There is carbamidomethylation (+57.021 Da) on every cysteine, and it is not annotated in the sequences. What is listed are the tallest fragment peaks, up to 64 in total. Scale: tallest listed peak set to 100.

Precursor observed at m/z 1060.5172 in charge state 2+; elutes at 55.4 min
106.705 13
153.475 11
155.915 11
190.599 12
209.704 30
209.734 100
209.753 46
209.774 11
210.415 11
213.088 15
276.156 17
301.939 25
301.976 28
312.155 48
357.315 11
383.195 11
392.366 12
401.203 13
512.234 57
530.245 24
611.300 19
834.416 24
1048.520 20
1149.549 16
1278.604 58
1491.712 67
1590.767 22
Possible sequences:
  ETVAEVNVETVDTEKAEEK (highly likely, 90%)
Mods: none; Calculated monoisotopic mass: 2119.0168 Da; Precursor error: +1.4 ppm; Bonds covered: 8 of 18; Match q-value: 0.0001
Marked peaks:
m/z 213.088: b2-H2O
m/z 276.156: y2
m/z 312.155: b3-H2O
m/z 383.195: b4-H2O
m/z 401.203: b4
m/z 512.234: b5-H2O
m/z 530.245: b5
m/z 611.300: b6-H2O
m/z 834.416: y7
m/z 1048.520: y9
m/z 1149.549: y10
m/z 1278.604: y11
m/z 1491.712: y13
m/z 1590.767: y14

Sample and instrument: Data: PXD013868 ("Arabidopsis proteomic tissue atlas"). The specimen is from Arabidopsis thaliana. Tissues homogenized, trypsin digested; full proteome fractionated by hydrophilic strong anion exchange (24 fractions), phosphopeptides IMAC-enriched and basic RP fractionated; native SEC (Superose 6, 80 fractions); DDA on Q Exactive HF. Conditions of this sample: strain: Columbia-0; genotype: wild type. Proteins were subjected to digestion with trypsin. Peptides were fragmented with HCD and the spectra were recorded on Q Exactive HF.